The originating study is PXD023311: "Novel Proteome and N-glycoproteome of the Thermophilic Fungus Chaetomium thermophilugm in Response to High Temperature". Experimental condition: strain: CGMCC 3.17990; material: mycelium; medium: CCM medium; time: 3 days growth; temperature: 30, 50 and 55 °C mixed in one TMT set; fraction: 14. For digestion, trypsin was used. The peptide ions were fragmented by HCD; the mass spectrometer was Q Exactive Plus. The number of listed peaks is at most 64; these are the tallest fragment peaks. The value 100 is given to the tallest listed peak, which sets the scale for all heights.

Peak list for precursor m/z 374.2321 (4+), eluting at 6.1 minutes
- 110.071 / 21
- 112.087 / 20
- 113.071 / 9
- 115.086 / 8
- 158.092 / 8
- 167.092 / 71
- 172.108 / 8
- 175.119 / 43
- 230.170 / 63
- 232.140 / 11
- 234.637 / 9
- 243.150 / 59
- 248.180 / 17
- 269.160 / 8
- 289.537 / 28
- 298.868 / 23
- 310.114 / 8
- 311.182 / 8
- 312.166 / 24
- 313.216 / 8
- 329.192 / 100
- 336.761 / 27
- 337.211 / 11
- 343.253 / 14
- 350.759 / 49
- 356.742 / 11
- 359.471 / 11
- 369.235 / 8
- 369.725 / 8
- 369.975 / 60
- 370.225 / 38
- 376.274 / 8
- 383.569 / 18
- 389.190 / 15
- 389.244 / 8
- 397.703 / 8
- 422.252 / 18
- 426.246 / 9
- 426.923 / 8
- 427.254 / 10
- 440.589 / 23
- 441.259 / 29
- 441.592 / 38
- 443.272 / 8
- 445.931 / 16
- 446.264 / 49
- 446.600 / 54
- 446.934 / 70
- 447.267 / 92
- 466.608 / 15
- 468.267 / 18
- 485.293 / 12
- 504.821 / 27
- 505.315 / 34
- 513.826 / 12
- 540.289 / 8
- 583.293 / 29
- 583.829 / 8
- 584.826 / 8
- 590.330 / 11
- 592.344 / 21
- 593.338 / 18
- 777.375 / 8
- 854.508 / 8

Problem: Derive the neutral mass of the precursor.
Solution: The neutral mass is 1492.899 Da, from (m/z − 1.00728) × 4.

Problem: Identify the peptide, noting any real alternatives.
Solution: [TMT6plex]-LK[TMT6plex]H[Carbamidomethyl]DRPGR
Est. probability: 0.85
Other candidates: none

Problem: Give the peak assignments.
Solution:
- y1, 175.119
- y2, 232.140
- y3, 329.192
- y4, 485.293
- y4^2, 243.150
- y6^2, 397.703
- b1, 343.253
- b2^2, 350.759
- b3^3, 298.868
- b4^2, 505.315
- b4^3, 337.211
- b5^3, 389.244
- y1-17, 158.092
- y3-18, 311.182
- y3-17, 312.166
- y4-17, 468.267
- y4-17^2, 234.637
- y5-17, 583.293
- y6-17, 777.375
- y6-17^2, 389.190
- precursor-18^4, 369.725
- precursor-17^4, 369.975
- Imm-H, 110.071
- Imm-R-17, 112.087
- whole tag, 230.170
- precursor-17^4 iso1, 370.225

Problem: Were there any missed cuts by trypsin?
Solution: The sequence shows 1: after K2.

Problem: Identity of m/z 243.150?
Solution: Peak m/z 243.150 -> y4^2: the last 4 residues (RPGR), charge 2+.

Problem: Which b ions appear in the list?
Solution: b1, b2, b3, b4 and b5.